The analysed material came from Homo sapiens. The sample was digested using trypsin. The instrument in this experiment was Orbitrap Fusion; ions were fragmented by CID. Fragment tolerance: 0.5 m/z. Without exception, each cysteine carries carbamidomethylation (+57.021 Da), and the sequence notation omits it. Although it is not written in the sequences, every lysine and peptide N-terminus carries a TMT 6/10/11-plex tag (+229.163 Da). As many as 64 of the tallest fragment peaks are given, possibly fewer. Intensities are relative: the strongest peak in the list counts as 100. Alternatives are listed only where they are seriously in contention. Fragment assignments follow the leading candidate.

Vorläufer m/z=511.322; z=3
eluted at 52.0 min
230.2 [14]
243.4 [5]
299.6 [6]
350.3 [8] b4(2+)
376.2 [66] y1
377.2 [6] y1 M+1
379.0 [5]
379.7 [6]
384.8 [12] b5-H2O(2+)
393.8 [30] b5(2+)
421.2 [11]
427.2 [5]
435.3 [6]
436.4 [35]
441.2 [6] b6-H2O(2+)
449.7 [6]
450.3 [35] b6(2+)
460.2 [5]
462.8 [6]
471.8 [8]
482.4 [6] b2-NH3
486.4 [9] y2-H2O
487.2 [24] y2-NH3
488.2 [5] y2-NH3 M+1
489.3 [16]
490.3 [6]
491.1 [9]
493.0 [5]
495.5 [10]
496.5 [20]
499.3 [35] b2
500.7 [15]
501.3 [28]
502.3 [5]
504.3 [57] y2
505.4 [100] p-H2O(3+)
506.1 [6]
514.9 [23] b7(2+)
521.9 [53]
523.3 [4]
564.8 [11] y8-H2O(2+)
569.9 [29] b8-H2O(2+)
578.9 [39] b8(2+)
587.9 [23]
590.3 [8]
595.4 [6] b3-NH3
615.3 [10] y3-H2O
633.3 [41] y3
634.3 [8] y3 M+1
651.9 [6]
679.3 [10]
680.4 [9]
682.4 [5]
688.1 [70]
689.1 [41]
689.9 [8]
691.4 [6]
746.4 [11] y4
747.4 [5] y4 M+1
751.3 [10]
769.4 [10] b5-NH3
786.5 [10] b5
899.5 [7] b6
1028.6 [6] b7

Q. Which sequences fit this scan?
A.
1. RIISSIEQK - 99%

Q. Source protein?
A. 14-3-3 protein epsilon (YWHAE, P62258), residues 61 to 69.